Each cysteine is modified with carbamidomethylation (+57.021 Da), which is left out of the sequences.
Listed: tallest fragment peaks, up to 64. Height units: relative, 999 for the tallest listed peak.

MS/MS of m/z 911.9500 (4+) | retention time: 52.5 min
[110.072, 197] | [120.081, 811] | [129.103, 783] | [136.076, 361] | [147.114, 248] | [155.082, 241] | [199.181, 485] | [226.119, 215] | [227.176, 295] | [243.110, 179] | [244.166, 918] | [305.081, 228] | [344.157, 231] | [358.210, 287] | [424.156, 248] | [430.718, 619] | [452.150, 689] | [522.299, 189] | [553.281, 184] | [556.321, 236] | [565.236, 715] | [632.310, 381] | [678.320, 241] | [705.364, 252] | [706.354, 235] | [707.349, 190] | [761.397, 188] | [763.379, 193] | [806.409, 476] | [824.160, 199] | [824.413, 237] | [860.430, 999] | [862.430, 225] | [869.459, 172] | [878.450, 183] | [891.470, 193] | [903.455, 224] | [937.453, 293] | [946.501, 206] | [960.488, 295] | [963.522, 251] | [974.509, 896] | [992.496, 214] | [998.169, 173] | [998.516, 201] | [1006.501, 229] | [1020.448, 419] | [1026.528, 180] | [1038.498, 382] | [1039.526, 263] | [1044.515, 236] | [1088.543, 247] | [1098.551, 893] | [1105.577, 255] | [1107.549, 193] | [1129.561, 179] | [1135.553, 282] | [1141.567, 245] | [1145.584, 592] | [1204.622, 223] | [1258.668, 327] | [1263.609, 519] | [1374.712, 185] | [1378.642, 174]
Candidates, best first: {"LQKISEEYNVAVFVTNQMTADPGATMTFQADPK": "high"}
Modified residues: none
Matched intensity: 38%
What each peak is:
147.114  y1 +K
244.166  y2 +P
705.364  y6
806.409  y7 +T
937.453  y8 +M
1038.498  y9 +T
1263.609  y12 +PGA
632.310  y12++
1378.642  y13 +D
553.281  b9++
1204.622  b10 +V
1374.712  b12 +AV
761.397  b13++ +F
1098.551  b19++
129.103  y1-H2O
1088.543  b9-NH3
1039.526  b18-NH3++
226.119  PGA internal
344.157  TNQ internal
120.081  Imm-F
136.076  Imm-Y

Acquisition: Species: Homo sapiens. Enzymatic digestion was performed using trypsin. The spectra were recorded with HCD fragmentation.